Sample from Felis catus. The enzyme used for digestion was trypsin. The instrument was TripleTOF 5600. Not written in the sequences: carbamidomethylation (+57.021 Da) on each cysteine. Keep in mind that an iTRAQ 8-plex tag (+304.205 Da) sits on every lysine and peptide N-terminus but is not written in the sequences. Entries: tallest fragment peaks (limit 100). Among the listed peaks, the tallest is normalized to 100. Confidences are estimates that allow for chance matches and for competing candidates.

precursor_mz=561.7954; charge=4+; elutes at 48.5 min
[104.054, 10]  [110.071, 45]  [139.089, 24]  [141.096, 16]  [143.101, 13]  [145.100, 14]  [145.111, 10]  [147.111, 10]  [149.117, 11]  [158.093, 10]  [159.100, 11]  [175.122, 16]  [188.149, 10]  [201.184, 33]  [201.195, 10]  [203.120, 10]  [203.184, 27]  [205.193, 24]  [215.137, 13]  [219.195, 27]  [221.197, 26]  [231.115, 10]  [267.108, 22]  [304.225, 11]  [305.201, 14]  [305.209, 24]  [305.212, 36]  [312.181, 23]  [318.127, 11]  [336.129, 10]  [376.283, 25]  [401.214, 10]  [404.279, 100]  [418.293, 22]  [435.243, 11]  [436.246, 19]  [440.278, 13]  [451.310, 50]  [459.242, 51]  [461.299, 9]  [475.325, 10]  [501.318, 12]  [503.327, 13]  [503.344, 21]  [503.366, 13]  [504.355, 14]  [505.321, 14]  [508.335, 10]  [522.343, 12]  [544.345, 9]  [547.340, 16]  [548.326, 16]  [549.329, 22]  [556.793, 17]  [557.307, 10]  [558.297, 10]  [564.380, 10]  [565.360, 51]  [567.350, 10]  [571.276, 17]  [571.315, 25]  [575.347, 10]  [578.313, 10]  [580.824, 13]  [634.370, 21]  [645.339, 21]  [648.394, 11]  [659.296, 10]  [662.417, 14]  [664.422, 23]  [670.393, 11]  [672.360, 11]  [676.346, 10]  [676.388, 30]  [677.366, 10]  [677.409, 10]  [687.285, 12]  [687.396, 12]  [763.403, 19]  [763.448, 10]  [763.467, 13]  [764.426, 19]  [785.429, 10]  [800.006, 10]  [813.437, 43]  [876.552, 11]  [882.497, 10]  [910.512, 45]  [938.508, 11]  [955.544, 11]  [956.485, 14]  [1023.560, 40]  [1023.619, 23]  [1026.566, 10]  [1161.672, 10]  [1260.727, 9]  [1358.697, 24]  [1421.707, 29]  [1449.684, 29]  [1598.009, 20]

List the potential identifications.
VVMEFLHECMVNK [99%]

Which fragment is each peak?
imm(M) = 104.054; imm(H) = 110.071; whole tag = 305.212; a1 = 376.283; b1 = 404.279; y1 = 451.310; b2 = 503.344; y2-NH3 = 548.326; prec-H2O 4+ = 557.307; y2 = 565.360; b7 2+ = 580.824; b8 2+ = 645.339; y3 = 664.422; b4 = 763.448; a5 = 882.497; b5 = 910.512

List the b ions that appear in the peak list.
b1, b2, b4, b5, b7 and b8.